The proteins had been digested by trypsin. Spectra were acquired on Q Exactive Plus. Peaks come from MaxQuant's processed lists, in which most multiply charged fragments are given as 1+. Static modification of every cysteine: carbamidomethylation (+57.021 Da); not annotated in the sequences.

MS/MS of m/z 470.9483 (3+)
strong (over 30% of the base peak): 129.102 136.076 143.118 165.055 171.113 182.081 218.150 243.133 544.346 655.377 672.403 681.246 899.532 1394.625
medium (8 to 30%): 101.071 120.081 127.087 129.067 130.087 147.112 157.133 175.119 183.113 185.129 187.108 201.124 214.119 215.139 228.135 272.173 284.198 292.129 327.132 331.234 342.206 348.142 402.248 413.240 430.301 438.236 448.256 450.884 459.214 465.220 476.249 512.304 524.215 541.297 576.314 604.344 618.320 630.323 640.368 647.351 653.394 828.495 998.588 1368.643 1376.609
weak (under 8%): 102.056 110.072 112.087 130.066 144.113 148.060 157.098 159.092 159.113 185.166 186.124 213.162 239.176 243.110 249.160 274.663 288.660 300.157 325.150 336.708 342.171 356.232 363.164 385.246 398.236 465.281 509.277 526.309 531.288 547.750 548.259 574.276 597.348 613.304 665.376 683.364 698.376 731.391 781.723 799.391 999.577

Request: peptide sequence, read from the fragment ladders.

Neutral precursor mass: 1409.823 Da, from m/z 470.9483 at charge 3+.

Reading from the C-terminal end, the y series starts at water plus a proton (19.018):
y1 147.112: +128.094 = K
y2 218.150: +71.038 = A
y3 331.234: +113.084 = L/I
y4 430.301: +99.067 = V
y5 544.346: +114.045 = N
y6 672.403: +128.057 = Q
y ion 828.495: +156.092 = possibly R, or G + V (order not shown)
y ion 899.532: +71.037 = A
y ion 998.588: +99.056 = V
Interval from the last y ion to the full peptide (MH+): 412.24 = a stretch of undetermined residues

b-ion series, N-terminus onward, starting at 1.007 (a proton):
b2 171.113: +170.106 = possibly A + V, or G + L/I (order not shown)
b3 284.198: +113.085 = L/I
b4 413.240: +129.042 = E
b5 512.304: +99.064 = V
b ion 640.368: +128.064 = possibly Q, or A + G (order not shown)

The complement of y 828.495 lies 57.03 from b 640.368: G
The complement of y 672.403 lies 99.07 from b 640.368: V

That gives (170.106 Da)LEVAGVQNVLAK; these steps do not settle the rest. L is written for L/I.

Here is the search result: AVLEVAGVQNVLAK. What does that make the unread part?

- AV: calculated 170.106, observed 170.106
Peptide mass: 1409.824 Da (calculated).

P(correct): 99%
Explained peaks:
immonium Q: 101.071
immonium E: 102.056
y1-H2O: 129.102
y1-NH3: 130.087
a2: 143.118
y1: 147.112
b2: 171.113
y2-NH3: 201.124
y2: 218.150
internal VAG: 228.135
b3: 284.198
internal EVA: 300.157
y3: 331.234
y6^2: 336.708
a4: 385.246
b4: 413.240
y4: 430.301
b5: 512.304
y5: 544.346
b7: 640.368
y6-NH3: 655.377
y6: 672.403
y8: 828.495
y9: 899.532
y10: 998.588